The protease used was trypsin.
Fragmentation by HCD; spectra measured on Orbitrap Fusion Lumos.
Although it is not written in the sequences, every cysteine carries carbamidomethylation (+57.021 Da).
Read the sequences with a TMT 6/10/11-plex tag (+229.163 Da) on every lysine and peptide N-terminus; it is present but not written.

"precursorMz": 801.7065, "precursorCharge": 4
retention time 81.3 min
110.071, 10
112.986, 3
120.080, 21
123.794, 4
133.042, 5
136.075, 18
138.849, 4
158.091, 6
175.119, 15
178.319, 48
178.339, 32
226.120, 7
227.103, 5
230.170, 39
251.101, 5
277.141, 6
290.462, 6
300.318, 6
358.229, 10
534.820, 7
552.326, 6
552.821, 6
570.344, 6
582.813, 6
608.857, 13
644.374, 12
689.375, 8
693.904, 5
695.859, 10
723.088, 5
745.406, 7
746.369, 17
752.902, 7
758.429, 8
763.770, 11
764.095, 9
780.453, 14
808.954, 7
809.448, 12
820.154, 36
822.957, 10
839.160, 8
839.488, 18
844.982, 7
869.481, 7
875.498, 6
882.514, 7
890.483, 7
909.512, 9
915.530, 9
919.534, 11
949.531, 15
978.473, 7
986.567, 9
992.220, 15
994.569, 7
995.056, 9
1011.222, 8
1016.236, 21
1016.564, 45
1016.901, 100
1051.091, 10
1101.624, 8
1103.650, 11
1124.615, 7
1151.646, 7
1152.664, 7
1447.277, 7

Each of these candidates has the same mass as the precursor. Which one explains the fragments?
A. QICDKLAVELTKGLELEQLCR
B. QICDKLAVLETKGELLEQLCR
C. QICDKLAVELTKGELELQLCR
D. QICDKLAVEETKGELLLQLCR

(D)
Counting the matched b and y ions gives 16 for A, 15 for B, 18 for C and 23 for D.

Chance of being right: 99%
Explained peaks: imm(C(cam)) 133.042, y1-NH3 158.091, y1 175.119, cleaved tag 230.170, b1 358.229, b5 2+ 552.326, b6 2+ 608.857, b7 2+ 644.374, y5 689.375, b8 2+ 693.904, b4 746.369, b9 2+ 758.429, b14 3+ 763.770, y11 2+ 780.453, y17 3+ 820.154, b10 2+ 822.957, b16 3+ 839.160, b16 3+ isotope 839.488, y12 2+ 844.982, y13 2+ 909.512, y7 915.530, b18 3+ 919.534, y20 3+ 949.531, y15 2+ 994.569, y16 2+ 1051.091, y9 1101.624, b5 1103.650